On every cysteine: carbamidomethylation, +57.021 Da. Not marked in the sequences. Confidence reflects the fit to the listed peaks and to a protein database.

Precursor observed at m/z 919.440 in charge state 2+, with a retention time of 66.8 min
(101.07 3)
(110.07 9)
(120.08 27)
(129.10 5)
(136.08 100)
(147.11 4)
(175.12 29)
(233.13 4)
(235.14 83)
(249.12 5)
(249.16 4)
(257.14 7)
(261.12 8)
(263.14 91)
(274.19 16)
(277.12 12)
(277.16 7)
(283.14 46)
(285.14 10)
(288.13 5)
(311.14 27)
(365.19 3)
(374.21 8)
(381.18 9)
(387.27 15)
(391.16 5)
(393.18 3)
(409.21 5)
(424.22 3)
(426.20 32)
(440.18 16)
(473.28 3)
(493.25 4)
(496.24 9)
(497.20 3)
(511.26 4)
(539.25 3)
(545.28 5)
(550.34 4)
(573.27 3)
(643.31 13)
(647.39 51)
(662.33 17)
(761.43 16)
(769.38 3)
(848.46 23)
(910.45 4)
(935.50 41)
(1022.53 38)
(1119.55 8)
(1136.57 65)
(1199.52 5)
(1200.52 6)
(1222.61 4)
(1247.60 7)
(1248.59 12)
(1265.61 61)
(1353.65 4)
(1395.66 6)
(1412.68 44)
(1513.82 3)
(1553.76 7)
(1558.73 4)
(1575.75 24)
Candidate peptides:
#1 YVYFENSSSNPYLVR 99%
Molecular formula: C85H120N20O26 | Monoisotopic mass: 1836.8683 Da | Matched intensity: 86%
Interpreted peaks: [(175.12, "y1+"), (274.19, "y2+"), (387.27, "y3+"), (550.34, "y4+"), (647.39, "y5+"), (761.43, "y6+"), (848.46, "y7+"), (935.50, "y8+"), (1022.53, "y9+"), (1136.57, "y10+"), (1265.61, "y11+"), (1412.68, "y12+"), (1575.75, "y13+"), (263.14, "b2+"), (426.20, "b3+"), (573.27, "b4+"), (1119.55, "y10-NH3+"), (1247.60, "y11-H2O+"), (1248.59, "y11-NH3+"), (1395.66, "y12-NH3+"), (1558.73, "y13-NH3+"), (235.14, "a2+"), (545.28, "a4+"), (910.45, "precursor-H2O++"), (233.13, "internal-PY-CO"), (249.12, "internal-FE-CO"), (249.16, "internal-YL-CO"), (261.12, "internal-PY"), (277.12, "internal-FE"), (277.16, "internal-YL"), (283.14, "internal-YF-CO"), (311.14, "internal-YF"), (374.21, "internal-PYL"), (391.16, "internal-FEN"), (440.18, "internal-YFE"), (473.28, "internal-PYLV"), (539.25, "internal-VYFE"), (120.08, "immonium F"), (136.08, "immonium Y")]

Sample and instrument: Derived from Homo sapiens. Recorded for this sample: material: bladder tissue; method: LC-MS/MS, Q Exactive HF. The experiment used HCD for fragmentation.